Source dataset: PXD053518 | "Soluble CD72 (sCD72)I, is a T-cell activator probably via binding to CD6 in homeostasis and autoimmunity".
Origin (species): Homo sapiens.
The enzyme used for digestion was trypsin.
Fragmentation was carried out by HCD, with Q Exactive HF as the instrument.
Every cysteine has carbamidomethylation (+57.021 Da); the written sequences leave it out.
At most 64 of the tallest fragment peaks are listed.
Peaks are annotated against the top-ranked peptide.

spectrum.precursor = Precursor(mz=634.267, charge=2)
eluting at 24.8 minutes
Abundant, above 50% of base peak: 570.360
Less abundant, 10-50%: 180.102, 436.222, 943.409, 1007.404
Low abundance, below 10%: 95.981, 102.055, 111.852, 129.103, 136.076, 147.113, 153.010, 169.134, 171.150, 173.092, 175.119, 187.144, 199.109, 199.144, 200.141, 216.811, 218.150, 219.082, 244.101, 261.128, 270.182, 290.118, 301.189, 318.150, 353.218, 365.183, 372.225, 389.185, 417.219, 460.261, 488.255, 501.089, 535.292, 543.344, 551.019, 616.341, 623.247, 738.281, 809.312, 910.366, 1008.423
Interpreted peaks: 175.119 = y1 +R, 623.247 = y5, 738.281 = y6 +D, 809.312 = y7 +A, 910.366 = y8 +T, 1007.404 = y9 +P, 261.128 = b2 +LM[Oxidation], 943.409 = y9-CH4SO
Candidate: LM[Oxidation]PTADDDM[Oxidation]AR
How sure: probable, 90%
Molecular formula: C49H82N14O21S2; Calculated mass: 1266.5220 Da; Backbone bonds with an ion: 6 of 10; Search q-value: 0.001; Protein match: Ubiquitin carboxyl-terminal hydrolase 24 (USP24, Q9UPU5); Neutral mass: 1266.519 Da; Order taken from the database: L1-M2, D7-A10